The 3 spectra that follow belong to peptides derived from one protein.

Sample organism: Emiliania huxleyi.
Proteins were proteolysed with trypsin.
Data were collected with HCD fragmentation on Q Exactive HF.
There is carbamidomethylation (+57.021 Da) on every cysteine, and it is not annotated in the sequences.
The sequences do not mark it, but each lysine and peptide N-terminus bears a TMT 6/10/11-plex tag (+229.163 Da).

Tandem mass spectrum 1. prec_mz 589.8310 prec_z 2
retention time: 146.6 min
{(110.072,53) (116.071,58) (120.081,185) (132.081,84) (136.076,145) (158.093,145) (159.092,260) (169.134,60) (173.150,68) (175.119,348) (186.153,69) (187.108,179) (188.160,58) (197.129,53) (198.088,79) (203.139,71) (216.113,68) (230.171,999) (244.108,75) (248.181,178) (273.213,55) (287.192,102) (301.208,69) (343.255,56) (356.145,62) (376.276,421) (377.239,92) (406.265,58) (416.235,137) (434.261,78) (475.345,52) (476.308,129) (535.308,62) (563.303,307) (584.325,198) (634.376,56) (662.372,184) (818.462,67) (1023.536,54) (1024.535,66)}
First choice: GFEVVGWR
How sure: near certain, 99%
Peak assignments:
| m/z | ion |
|---|---|
| 120.081 | imm(F) |
| 158.093 | y1-NH3 |
| 159.092 | imm(W) |
| 175.119 | y1 |
| 230.171 | cleaved tag |
| 287.192 | b1 |
| 406.265 | a2 |
| 434.261 | b2 |
| 535.308 | a3 |
| 563.303 | b3 |
| 634.376 | a4 |
| 662.372 | b4 |
| 818.462 | b6 |

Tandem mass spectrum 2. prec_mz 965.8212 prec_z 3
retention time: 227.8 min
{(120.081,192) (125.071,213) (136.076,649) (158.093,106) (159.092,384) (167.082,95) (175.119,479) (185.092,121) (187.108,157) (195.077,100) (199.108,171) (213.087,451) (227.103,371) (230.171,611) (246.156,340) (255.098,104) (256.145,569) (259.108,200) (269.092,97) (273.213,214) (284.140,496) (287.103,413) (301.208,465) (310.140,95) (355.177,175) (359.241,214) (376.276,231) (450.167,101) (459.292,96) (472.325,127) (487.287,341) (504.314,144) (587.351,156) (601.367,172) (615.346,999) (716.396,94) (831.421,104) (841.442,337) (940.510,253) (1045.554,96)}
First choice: AWQPEVPDPWAQTDTLDDELLAR
How sure: near certain, 99%
Peak assignments:
| m/z | ion |
|---|---|
| 158.093 | y1-NH3 |
| 159.092 | imm(W) |
| 175.119 | y1 |
| 185.092 | PD-CO internal |
| 199.108 | PE-CO internal |
| 213.087 | PD internal |
| 227.103 | PE internal |
| 230.171 | cleaved tag |
| 246.156 | y2 |
| 256.145 | PW-CO internal |
| 273.213 | a1 |
| 284.140 | PW internal |
| 301.208 | b1 |
| 310.140 | PDP internal |
| 355.177 | PWA internal |
| 359.241 | y3 |
| 459.292 | a2 |
| 472.325 | y4 |
| 487.287 | b2 |
| 587.351 | a3 |
| 601.367 | y5 |
| 615.346 | b3 |
| 716.396 | y6 |
| 831.421 | y7 |
| 841.442 | b5 |
| 940.510 | b6 |
| 1045.554 | y9 |

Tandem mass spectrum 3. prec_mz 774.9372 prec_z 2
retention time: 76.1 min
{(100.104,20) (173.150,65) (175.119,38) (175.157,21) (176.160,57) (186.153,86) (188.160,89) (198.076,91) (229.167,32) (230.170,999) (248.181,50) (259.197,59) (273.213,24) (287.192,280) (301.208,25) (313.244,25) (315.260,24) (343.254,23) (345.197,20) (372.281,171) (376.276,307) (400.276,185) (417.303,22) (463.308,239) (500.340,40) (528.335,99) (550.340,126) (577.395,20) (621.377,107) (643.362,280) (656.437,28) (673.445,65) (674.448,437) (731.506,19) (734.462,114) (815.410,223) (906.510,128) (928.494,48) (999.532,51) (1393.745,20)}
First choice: GLQDGDIASSK
How sure: near certain, 99%
Peak assignments:
| m/z | ion |
|---|---|
| 230.170 | cleaved tag |
| 259.197 | a1 |
| 287.192 | b1 |
| 372.281 | a2 |
| 376.276 | y1 |
| 400.276 | b2 |
| 463.308 | y2 |
| 500.340 | a3 |
| 528.335 | b3 |
| 550.340 | y3 |
| 621.377 | y4 |
| 643.362 | b4 |
| 734.462 | y5 |
| 815.410 | b6 |
| 906.510 | y7 |
| 928.494 | b7 |
| 999.532 | b8 |

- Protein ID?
  glutamate synthase (ferredoxin) (EMIHUDRAFT_225692, R1DNU5).

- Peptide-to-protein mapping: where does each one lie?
  GFEVVGWR (107-114), GLQDGDIASSK (694-704), AWQPEVPDPWAQTDTLDDELLAR (967-989).

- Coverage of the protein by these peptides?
  They cover 42 of 1222 residues (3%).